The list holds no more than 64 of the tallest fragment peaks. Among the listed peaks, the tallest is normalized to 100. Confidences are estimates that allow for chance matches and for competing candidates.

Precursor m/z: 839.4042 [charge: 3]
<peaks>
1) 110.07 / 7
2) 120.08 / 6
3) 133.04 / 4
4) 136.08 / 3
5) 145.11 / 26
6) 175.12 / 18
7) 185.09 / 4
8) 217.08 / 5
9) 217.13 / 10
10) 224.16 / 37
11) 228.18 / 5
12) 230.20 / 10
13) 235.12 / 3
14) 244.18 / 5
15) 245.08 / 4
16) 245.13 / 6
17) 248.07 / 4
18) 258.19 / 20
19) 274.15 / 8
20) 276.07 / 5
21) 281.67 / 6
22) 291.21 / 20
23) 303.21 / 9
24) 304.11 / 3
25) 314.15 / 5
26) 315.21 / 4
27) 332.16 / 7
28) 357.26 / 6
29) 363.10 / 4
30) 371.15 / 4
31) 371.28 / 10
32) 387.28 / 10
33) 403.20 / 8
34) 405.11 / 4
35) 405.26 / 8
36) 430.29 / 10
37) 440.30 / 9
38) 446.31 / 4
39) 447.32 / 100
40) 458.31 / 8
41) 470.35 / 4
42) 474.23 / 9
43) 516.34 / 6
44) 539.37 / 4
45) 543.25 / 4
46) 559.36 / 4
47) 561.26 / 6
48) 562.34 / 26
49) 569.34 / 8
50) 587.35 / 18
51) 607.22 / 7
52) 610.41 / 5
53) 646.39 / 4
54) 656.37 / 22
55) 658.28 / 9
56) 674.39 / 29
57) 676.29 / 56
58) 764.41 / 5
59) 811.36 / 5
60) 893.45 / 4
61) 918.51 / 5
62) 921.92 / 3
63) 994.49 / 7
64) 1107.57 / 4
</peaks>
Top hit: (itraq4)-LLSESPFSC(cam)DELTESDN(deam)K(itraq4)R
Certainty: near certain, 99%
Molecular formula: C100[13C]6H170N26[15N]2O40S; Monoisotopic mass: 2515.1992 Da; Intensity explained: 69%; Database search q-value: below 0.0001
Annotation: y1 at 175.12, y2 at 447.32, y2(2+) at 224.16, y3 at 562.34, y3(2+) at 281.67, y5 at 764.41, y6 at 893.45, y7 at 994.49, y8 at 1107.57, y14(2+) at 921.92, b1 at 258.19, b2 at 371.28, b3 at 458.31, b4 at 587.35, b5 at 674.39, b7 at 918.51, y2-NH3 at 430.29, b3-H2O at 440.30, b4-H2O at 569.34, b5-H2O at 656.37, a1 at 230.20, a4 at 559.36, a5 at 646.39, int(SP) at 185.09, int(SE) at 217.08, int(PF-CO) at 217.13, int(DE) at 245.08, int(PF) at 245.13, int(SC(cam)) at 248.07, int(C(cam)D) at 276.07, int(SES) at 304.11, int(SPF-H2O) at 314.15, int(SPF) at 332.16, int(SC(cam)D) at 363.10, int(C(cam)DE) at 405.11, int(PFSC(cam)D) at 607.22, immonium F at 120.08, immonium C(cam) at 133.04, cleaved tag at 145.11

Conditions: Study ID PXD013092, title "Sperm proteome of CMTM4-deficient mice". Sample source (organism): Mus musculus. The sample: material: sperm; itraq mix: Cmtm4 knockout and wild type. Enzyme used for proteolysis: trypsin. Mass spectrometer used: Q Exactive.